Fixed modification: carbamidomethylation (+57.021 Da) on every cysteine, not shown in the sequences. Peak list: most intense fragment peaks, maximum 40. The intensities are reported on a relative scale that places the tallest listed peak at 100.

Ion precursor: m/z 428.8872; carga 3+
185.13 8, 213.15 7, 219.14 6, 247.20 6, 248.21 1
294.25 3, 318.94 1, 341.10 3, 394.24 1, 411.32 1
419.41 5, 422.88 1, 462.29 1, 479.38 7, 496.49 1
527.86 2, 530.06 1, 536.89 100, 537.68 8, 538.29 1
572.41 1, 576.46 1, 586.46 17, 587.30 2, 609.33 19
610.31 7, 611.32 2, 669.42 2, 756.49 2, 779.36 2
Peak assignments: 294.25 = y2 +FK | 479.38 = y8^2 | 536.89 = y9^2 +D | 586.46 = y10^2 +V | 213.15 = b2 +IV | 185.13 = a2
ID: IVDGSKFDEFK
Assignment confidence: 0.99
Alternative assignments: n/a
Mods: none
Calculated monoisotopic mass: 1283.6398 Da
Mass error: +0.0 ppm
Explained intensity: 64%
Residues whose order the peaks leave open: G4-E9, F10-K11

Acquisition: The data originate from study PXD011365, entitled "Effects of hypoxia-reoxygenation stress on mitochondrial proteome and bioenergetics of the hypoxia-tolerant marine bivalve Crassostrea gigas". The biological material was derived from Magallana gigas. Sample details: material: gill mitochondria; extract: phosphoprotein-enriched mitochondrial proteins. The digest was prepared with trypsin. Fragment m/z values are accurate only to about 0.5.